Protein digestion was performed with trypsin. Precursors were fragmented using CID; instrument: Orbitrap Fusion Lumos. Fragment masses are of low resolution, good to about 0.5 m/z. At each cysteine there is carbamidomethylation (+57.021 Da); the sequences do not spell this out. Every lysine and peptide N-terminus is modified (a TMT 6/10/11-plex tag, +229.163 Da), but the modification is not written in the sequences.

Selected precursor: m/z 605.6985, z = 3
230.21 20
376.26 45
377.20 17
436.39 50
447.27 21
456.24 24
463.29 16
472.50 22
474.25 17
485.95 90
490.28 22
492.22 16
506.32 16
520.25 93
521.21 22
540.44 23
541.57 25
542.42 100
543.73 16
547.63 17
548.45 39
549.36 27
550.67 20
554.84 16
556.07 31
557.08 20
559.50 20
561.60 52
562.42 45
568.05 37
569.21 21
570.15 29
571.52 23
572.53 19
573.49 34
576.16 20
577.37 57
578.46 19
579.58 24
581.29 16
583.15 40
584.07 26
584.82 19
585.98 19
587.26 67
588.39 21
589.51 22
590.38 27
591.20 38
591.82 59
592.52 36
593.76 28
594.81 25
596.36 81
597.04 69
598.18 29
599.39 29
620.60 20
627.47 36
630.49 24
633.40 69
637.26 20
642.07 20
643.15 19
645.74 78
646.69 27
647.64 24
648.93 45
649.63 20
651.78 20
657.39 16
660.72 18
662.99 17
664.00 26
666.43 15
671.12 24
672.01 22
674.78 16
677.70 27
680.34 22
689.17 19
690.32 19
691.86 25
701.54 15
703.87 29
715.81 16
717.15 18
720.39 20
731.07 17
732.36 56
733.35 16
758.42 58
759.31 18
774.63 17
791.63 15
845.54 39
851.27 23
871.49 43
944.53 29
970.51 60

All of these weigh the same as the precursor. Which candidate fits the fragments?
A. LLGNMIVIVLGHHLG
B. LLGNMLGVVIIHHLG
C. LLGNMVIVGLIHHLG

A, sequence LLGNMIVIVLGHHLG.

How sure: firm, 99%
Peaks accounted for: 463.29 is y4 | 520.25 is y5 | 633.40 is y6 | 732.36 is y7 | 845.54 is y8 | 944.53 is y9 | 651.78 is y12(2+) | 680.34 is y13(2+) | 456.24 is b2 | 627.47 is b4 | 758.42 is b5 | 871.49 is b6 | 970.51 is b7 | 485.95 is b7(2+) | 542.42 is b8(2+) | 591.82 is b9(2+) | 521.21 is y5 iso1 | 733.35 is y7 iso1 | 759.31 is b5 iso1